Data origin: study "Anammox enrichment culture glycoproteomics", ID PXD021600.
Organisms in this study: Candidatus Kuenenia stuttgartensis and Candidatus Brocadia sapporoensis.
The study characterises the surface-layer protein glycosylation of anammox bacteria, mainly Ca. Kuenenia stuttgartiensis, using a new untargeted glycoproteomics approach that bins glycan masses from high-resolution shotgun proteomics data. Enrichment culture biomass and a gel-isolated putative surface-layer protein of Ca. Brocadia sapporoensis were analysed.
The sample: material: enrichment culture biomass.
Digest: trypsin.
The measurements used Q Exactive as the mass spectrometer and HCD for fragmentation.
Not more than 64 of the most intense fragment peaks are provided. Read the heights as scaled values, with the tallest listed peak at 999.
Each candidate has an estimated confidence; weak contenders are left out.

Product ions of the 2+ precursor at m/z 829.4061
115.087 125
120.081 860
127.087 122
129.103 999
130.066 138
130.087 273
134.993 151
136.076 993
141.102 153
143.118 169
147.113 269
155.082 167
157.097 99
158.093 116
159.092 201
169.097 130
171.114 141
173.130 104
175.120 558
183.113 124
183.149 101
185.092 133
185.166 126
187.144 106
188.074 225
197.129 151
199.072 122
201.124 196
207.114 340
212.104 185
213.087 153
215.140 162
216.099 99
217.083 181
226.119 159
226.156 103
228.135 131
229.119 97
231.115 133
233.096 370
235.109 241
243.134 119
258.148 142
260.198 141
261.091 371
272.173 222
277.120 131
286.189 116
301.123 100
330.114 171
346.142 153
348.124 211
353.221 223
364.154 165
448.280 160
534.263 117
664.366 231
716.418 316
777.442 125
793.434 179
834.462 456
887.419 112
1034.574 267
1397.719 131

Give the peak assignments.
immonium F at 120.081 | y1-H2O at 129.103 | y1-NH3 at 130.087 | y1 at 147.113 | a2 at 233.096 | y2 at 260.198 | b2 at 261.091 | b3-H2O at 330.114 | ESF-H2O internal at 346.142 | b3 at 348.124 | ESF internal at 364.154 | y4 at 448.280 | y7 at 777.442 | y8 at 834.462 | y10 at 1034.574 | y13 at 1397.719

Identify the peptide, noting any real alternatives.
#1 MESFESLGLSESTLK [secure]

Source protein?
DEAD-box ATP-dependent RNA helicase RhpA (DeaD, Q1Q7A6, Kuenenia stuttgartiensis), residues 1 to 15 (shared; other genes: 1).

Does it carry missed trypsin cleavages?
No site was missed.

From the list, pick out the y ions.
y1, y2, y4, y7, y8, y10 and y13.

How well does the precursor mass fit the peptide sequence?
The m/z should be 829.4031 in theory, so the error is +3.6 ppm.